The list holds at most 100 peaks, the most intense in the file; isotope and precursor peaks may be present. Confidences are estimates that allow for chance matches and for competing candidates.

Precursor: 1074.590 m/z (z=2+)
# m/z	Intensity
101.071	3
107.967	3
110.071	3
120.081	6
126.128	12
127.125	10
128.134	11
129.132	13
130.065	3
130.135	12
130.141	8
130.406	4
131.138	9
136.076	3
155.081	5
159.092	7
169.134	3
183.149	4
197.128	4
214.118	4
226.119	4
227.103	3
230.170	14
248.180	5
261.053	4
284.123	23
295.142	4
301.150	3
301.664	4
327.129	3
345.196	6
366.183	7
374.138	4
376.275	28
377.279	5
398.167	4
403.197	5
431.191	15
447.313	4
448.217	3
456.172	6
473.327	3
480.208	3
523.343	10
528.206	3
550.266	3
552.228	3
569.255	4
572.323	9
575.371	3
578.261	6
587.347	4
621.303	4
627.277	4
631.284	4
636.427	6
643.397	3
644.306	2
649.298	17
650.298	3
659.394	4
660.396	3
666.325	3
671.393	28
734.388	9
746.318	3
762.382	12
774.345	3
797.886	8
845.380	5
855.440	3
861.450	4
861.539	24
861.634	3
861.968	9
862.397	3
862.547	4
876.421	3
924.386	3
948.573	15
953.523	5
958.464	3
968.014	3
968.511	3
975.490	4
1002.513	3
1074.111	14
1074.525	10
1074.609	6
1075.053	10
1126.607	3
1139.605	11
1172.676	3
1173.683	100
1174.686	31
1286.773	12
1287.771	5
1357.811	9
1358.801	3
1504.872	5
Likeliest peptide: VNPGEFFALPQSPQLFK(+229.16) - 99%
Modifications: a TMT 6/10/11-plex tag on K17; Formula: C100[13C]4H155N22[15N]O26; Explained intensity: 61%; Bonds covered: 10 of 16; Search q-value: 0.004; Protein match: Aspartate--tRNA(Asp/Asn) ligase (aspS, A0A6P1ZJT6); Position in protein: 212-228; Organism: Oceanidesulfovibrio marinus; Neutral mass: 2147.165 Da; Order not shown by the fragments: V1-N2, P3-F6, P10-Q11, P13-Q14
Marked peaks: 101.071 = imm. Q, 120.081 = imm. F, 126.128 = reporter, 127.125 = reporter, 128.134 = reporter, 129.132 = reporter, 130.135 = reporter, 130.141 = reporter, 131.138 = reporter, 155.081 = internal PG, 214.118 = b2, 226.119 = internal PQ, 230.170 = whole tag, 284.123 = internal PGE, 295.142 = internal FF, 366.183 = internal FFA, 376.275 = y1, 377.279 = y1 M+1, 398.167 = internal NPGE, 431.191 = internal PGEF, 480.208 = b5-NH3, 523.343 = y2, 578.261 = internal PGEFF, 587.347 = y8 2+, 627.277 = b6-NH3, 636.427 = y3, 644.306 = b6, 649.298 = internal PGEFFA, 650.298 = internal PGEFFA M+1, 774.345 = b7-NH3, 845.380 = b8-NH3, 861.539 = y5, 862.397 = b8, 948.573 = y6, 958.464 = b9-NH3, 975.490 = b9, 1173.683 = y8, 1174.686 = y8 M+1, 1286.773 = y9, 1287.771 = y9 M+1, 1357.811 = y10, 1504.872 = y11

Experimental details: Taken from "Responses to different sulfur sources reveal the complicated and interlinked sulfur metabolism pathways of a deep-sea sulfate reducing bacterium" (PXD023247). Source species: Oceanidesulfovibrio marinus. Experimental condition: run type: fraction series; strain: CS1; material: cells. Proteolysis was carried out with trypsin. Acquired on Q Exactive Plus with HCD.